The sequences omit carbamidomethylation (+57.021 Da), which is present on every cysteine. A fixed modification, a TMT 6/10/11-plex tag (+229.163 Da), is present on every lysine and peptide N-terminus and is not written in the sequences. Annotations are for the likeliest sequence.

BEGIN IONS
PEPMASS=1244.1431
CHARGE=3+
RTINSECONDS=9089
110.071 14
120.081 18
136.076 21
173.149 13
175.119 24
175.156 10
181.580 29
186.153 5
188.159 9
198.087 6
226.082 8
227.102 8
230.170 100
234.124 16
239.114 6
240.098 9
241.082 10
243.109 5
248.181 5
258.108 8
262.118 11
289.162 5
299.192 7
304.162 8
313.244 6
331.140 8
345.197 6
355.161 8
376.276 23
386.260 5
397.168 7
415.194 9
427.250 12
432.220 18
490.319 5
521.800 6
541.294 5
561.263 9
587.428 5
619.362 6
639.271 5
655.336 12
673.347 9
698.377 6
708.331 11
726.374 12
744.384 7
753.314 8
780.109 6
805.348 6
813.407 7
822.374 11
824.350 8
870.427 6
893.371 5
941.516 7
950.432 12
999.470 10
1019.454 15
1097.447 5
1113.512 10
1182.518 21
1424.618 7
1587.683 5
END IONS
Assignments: 175.119: y1+, 304.162: y2+, 432.220: y3+, 561.263: y4+, 708.331: y5+, 822.374: y6+, 950.432: y8+, 397.168: b1+, 639.271: b3+, 753.314: b4+, 824.350: b5+, 1097.447: b8+, 415.194: y3-NH3+, 805.348: y6-NH3+, 1019.454: y9-H3PO4+, 1182.518: y10-H3PO4+, 1424.618: y12-H3PO4+, 1587.683: y13-H3PO4+, 427.250: b2-H3PO4+, 541.294: b3-H3PO4+, 655.336: b4-H3PO4+, 726.374: b5-H3PO4+, 813.407: b6-H3PO4+, 893.371: b6-H2O+, 870.427: b7-H3PO4+, 999.470: b8-H3PO4+, 1113.512: b9-H3PO4+, 234.124: internal NF-CO, 240.098: internal EQ-H2O, 243.109: internal QN, 258.108: internal EQ, 262.118: internal NF, 120.081: immonium F, 136.076: immonium Y, 230.170: tag ion
Peptide: S[Phospho]QNNASGENFS[Phospho]QMNFYNQYS[Phospho]GANFEQER
Probability correct: 95%
Theoretical neutral mass: 3729.4109 Da; Mass error: -0.9 ppm; Share of listed intensity explained: 64%; Bonds covered: 12 of 27; Protein: Inner membrane complex protein 1c, putative (PF3D7_1003600, Q8IK01); Observed mass: 3729.407 Da; Order not shown by the fragments: Q2-N3, S6-E8, N9-S20, G21-A22

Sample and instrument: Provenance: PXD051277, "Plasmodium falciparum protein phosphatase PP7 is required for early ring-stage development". The specimen is from Plasmodium falciparum 3D7. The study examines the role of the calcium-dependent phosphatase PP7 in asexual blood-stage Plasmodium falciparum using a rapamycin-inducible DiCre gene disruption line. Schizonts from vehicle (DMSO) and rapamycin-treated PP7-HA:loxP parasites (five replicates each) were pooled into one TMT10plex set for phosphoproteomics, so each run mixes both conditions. Conditions of this sample: strain: 3D7 DiCre PP7-HA:loxP; material: schizonts (saponin-lysed parasite pellet); medium: RPMI 1640 with Albumax II in human erythrocytes; extract: SMOAC phosphopeptide enrichment, basic reversed-phase fractionation; tmt channels: vehicle (DMSO) vs rapamycin-induced PP7 disruption, 5 each; fraction: fraction 4. The protease here was trypsin. Fragment spectra were generated by HCD and measured on Orbitrap Eclipse.